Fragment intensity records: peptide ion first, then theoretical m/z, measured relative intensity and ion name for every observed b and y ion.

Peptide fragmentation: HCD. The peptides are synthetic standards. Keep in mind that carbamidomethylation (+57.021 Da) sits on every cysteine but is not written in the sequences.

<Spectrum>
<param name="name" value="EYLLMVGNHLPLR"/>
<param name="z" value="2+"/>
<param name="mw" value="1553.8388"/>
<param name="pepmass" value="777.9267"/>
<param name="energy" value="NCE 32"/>
<mass_to_charge>175.119 288.203 293.113 385.256 403.735 406.197 453.269 498.340 518.790 519.281 575.332 631.874 635.399 650.322 713.405 749.442 806.463 905.532 1036.572 1057.514 1149.656 1170.598 1262.740</mass_to_charge>
<relInt>13.0 3.0 78.0 54.0 4.0 53.0 10.0 18.0 13.0 18.0 17.0 13.0 13.0 4.0 3.0 13.0 100.0 80.0 97.0 6.0 52.0 5.0 17.0</relInt>
<label>"y1" "y2" "b2" "y3" "y7²⁺" "b3" "y8²⁺" "y4" "y9²⁺" "b4" "y10²⁺" "y11²⁺" "y5" "b5" "y12²⁺" "y6" "y7" "y8" "y9" "b9" "y10" "b10" "y11"</label>
</Spectrum>

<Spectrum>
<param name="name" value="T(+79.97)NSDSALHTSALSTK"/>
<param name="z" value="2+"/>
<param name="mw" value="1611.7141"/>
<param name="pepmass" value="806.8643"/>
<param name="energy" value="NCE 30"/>
<mass_to_charge>147.113 248.160 335.193 448.277 519.314 606.346 615.820 659.336 707.393 716.357 844.452 957.536 1028.573 1115.605 1230.632 1317.664</mass_to_charge>
<relInt>30.0 32.0 54.0 18.0 12.0 26.0 15.0 38.0 65.0 32.0 100.0 41.0 21.0 24.0 20.0 8.0</relInt>
<label>"y1" "y2" "y3" "y4" "y5" "y6" "y12²⁺" "y13²⁺" "y7" "y14²⁺" "y8" "y9" "y10" "y11" "y12" "y13"</label>
</Spectrum>

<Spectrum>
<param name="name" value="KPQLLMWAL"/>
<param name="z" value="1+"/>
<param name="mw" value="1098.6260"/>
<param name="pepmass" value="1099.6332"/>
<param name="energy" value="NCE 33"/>
<mass_to_charge>226.155 354.214 389.218 467.298 580.382 711.422 897.502 968.539 971.538</mass_to_charge>
<relInt>39.0 41.0 6.0 60.0 89.0 100.0 77.0 54.0 8.0</relInt>
<label>"b2" "b3" "y3" "b4" "b5" "b6" "b7" "b8" "y8"</label>
</Spectrum>